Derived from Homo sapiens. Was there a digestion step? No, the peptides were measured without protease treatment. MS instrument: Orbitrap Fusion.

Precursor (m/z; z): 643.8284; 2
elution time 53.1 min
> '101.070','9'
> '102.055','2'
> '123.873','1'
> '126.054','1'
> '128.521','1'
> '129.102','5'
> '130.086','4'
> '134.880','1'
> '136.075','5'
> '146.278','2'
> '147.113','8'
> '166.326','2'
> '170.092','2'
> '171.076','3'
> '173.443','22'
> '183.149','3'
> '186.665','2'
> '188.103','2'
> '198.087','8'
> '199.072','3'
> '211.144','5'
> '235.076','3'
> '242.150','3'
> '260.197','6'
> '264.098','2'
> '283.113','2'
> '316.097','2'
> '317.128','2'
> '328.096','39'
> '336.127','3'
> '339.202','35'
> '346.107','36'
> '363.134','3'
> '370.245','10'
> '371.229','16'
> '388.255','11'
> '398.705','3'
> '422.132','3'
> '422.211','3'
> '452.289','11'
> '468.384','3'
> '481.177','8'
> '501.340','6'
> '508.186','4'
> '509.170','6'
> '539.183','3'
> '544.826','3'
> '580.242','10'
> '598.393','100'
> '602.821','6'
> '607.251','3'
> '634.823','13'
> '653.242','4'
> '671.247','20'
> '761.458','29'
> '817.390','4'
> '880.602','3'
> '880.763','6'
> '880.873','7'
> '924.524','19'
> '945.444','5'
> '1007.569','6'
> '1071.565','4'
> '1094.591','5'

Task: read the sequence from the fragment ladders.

Neutral mass 1285.642 Da (precursor m/z 643.8284, 2+).

y-ion series, C-terminus onward, starting at 19.018 (water plus a proton):
y1 147.113: +128.095 = K
y2 260.197: +113.084 = L/I
y3 388.255: +128.058 = Q
y4 501.340: +113.085 = L/I
y5 598.393: +97.053 = P
y6 761.458: +163.065 = Y
y7 924.524: +163.066 = Y
y8 1071.565: +147.041 = M(+15.99)
End of the y ladder to MH+: 215.08 = a gap consistent with N + T, or Q + S

Reading, N- to C-terminus: [215.08 Da]M[Oxidation]YYPLQLK (unresolved stretches are given as masses). Leu and Ile weigh the same, so both are written L.

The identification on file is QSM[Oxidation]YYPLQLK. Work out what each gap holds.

QS weighs 215.091, for the gap of 215.08.
Peptide mass: 1285.638 Da (calculated).

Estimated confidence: confident, 99%
Identified fragments:
147.113	y1+
260.197	y2+
388.255	y3+
501.340	y4+
598.393	y5+
761.458	y6+
924.524	y7+
1071.565	y8+
363.134	b3+
129.102	y1-H2O+
130.086	y1-NH3+
370.245	y3-H2O+
371.229	y3-NH3+
1094.591	y9-CH4SO+
198.087	b2-H2O+
199.072	b2-NH3+
346.107	b3-NH3+
508.186	b4-H2O+
509.170	b4-NH3+
671.247	b5-H2O+
101.070	a1+
188.103	a2+
634.823	parent-H2O++
183.149	PL-CO internal
211.144	PL internal
235.076	SM[Oxidation] internal
242.150	LQ internal
339.202	PLQ internal
452.289	PLQL internal
136.075	immonium Y